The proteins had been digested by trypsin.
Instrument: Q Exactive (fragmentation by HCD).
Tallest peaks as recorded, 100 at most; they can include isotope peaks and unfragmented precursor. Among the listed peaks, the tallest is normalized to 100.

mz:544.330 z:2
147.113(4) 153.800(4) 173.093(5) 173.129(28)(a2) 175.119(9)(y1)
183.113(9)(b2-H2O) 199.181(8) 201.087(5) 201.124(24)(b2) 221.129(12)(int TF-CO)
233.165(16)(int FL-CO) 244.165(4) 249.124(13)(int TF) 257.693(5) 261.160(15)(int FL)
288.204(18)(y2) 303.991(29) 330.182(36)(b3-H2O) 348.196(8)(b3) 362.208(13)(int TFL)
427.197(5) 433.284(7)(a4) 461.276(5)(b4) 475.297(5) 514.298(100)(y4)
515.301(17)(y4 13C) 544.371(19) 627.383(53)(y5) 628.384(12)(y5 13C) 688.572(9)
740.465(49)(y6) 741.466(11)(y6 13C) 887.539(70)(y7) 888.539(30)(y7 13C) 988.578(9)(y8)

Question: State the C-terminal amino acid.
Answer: Arginine, R.

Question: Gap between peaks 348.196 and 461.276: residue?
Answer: Gap of 113.080 observed, consistent with residue mass 113.084 for leucine or isoleucine (L/I).

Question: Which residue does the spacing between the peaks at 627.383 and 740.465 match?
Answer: The gap is 113.082, which matches leucine or isoleucine (L/I), residue mass 113.084.

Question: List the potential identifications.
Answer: VTFLLPELR 99%

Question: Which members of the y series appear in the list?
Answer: y1, y2, y4, y5, y6, y7 and y8.

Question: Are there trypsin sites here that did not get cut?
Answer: It has none.